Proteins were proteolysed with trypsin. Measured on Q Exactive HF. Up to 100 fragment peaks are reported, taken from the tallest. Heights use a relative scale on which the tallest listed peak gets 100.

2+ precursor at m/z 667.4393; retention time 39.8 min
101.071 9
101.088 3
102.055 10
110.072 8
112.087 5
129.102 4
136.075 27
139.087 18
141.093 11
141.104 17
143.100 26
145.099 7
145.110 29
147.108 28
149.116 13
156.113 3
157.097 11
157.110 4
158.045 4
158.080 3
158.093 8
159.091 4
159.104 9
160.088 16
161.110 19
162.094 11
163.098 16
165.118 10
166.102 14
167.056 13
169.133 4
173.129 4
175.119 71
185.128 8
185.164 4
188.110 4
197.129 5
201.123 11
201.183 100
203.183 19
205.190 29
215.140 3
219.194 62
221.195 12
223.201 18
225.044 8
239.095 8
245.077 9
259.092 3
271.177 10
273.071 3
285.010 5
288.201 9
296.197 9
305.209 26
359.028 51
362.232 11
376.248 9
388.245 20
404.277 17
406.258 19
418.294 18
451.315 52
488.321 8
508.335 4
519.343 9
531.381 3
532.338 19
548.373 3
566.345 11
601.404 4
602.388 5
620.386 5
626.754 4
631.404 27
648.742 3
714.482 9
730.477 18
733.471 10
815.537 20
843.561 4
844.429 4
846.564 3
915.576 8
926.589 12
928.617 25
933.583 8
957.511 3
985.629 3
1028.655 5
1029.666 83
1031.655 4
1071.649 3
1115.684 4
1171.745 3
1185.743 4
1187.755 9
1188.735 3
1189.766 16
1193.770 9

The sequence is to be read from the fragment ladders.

With a charge of 2+, the precursor at m/z 667.4393 amounts to 1332.864 Da as a neutral molecule.

y ladder as read from the C-terminus, with water plus a proton (19.018) as the base:
y1 175.119: +156.101 = R
y2 288.201: +113.082 = L/I
y4 488.321: +200.120 = maybe L/I + S, or T + V; order not shown
y5 601.404: +113.083 = L/I
y6 714.482: +113.078 = L/I
y7 815.537: +101.055 = T
y8 928.617: +113.080 = L/I
Subtracting the last y ion from MH+: 405.25 = T with the terminal +304.21

b ladder, read from the N-terminal end, beginning with a proton (1.007):
b1 406.258: +405.251 = T with the terminal +304.21
b2 519.343: +113.085 = L/I
b3 620.386: +101.043 = T
b4 733.471: +113.085 = L/I
b5 846.564: +113.093 = L/I
b6 933.583: +87.019 = S
End of the b ladder to MH+ - H2O: 382.28 = residues left unassigned

The complement of y 288.201 lies 113.09 from b 933.583: L/I

The match is [+304.2054]-TLTLLSLLR (calculated mass 1332.865 Da). Caveat: nothing in these steps tells L from I.

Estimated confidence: secure
Ions assigned: immonium R-NH3 112.087 | y1-H2O 157.110 | y1-NH3 158.093 | y1 175.119 | y2-NH3 271.177 | y2 288.201 | tag ion 305.209 | b1 406.258 | y4 488.321 | b2 519.343 | y5 601.404 | b3-H2O 602.388 | b3 620.386 | y6 714.482 | b4 733.471 | y7 815.537 | b5 846.564 | b6-H2O 915.576 | y8 928.617 | b6 933.583 | b7-H2O 1028.655